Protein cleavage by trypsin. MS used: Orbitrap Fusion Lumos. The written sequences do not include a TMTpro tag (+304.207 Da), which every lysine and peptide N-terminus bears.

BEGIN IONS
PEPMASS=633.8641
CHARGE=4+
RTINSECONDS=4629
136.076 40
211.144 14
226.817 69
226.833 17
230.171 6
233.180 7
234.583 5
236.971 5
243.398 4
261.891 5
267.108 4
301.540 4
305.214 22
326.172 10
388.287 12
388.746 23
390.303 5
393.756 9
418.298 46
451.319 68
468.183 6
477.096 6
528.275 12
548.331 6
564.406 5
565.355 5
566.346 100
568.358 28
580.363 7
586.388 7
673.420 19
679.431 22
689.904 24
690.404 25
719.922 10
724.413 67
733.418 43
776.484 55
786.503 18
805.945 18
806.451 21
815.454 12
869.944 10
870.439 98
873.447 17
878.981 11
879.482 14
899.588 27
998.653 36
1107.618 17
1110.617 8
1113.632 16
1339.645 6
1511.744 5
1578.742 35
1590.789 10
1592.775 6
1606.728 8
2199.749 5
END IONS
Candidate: LPASILVHENSYQPLDK
Estimated probability: 0.99
Formula: C103[13C]14H188N24[15N]4O33
Intensity explained: 64%
Bond coverage: 13 of 16
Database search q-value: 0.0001
Order not shown by the fragments: P2-A3, E9-N10, Y12-Q13
Peak labels: {"136.076": "imm Y", "211.144": "internal PL", "267.108": "internal HE", "305.214": "intact tag", "326.172": "internal PLD", "388.746": "y4++", "390.303": "a1", "418.298": "b1", "451.319": "y1", "468.183": "internal HENS", "548.331": "y2-H2O", "566.346": "y2", "568.358": "b8++", "586.388": "b3", "673.420": "b4", "679.431": "y3", "689.904": "b10++", "690.404": "b10++ isotope", "724.413": "b11-H2O++", "733.418": "b11++", "776.484": "y4", "786.503": "b5", "805.945": "b12-H2O++", "806.451": "b12-H2O++ isotope", "878.981": "b13++", "879.482": "b13++ isotope", "899.588": "b6", "998.653": "b7"}